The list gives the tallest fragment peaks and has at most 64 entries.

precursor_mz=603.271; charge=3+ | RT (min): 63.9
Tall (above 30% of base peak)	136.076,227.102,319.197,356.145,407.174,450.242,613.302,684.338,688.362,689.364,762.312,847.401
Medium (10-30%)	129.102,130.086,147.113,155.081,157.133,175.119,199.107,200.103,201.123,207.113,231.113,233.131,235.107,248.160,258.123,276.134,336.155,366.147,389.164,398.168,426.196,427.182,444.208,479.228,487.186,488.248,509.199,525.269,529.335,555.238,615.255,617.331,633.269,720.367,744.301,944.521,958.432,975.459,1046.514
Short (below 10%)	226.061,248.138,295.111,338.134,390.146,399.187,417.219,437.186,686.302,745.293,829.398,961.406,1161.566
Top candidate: QFMPEEAQYAYMATK [confident, 99%]
Theoretical neutral mass: 1806.7957 Da
Share of listed intensity explained: 72%
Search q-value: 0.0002
Protein match: 3-oxoacyl-[acyl-carrier-protein] synthase 1 (PBR_1719, D8DVZ8)
Position in protein: 68-82
Organism: Segatella baroniae
Stretches of unproven order: Q1-F2, P4-E5
Fragment assignments: 147.113: y1; 248.160: y2; 319.197: y3; 450.242: y4; 613.302: y5; 684.338: y6; 847.401: y7; 975.459: y8; 276.134: b2; 407.174: b3; 633.269: b5; 762.312: b6; 961.406: b8; 129.102: y1-H2O; 130.086: y1-NH3; 829.398: y7-H2O; 958.432: y8-NH3; 479.228: y8-H2O^2; 258.123: b2-H2O; 389.164: b3-H2O; 390.146: b3-NH3; 615.255: b5-H2O; 744.301: b6-H2O; 248.138: a2; 199.107: int. PE-CO; 200.103: int. AQ; 207.113: int. YA-CO; 227.102: int. PE; 235.107: int. YA; 295.111: int. YM; 338.134: int. PEE-H2O; 356.145: int. PEE; 366.147: int. AYM; 398.168: int. YAY; 427.182: int. PEEA; 437.186: int. AYMA; 487.186: int. MPEE; 555.238: int. PEEAQ; 136.076: Y immonium

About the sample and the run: The sample originates from Segatella baroniae B14. Sample details: strain: B14; material: cells; medium: M2-B. Peptides were produced with trypsin as the protease. Measured on Q Exactive HF (HCD).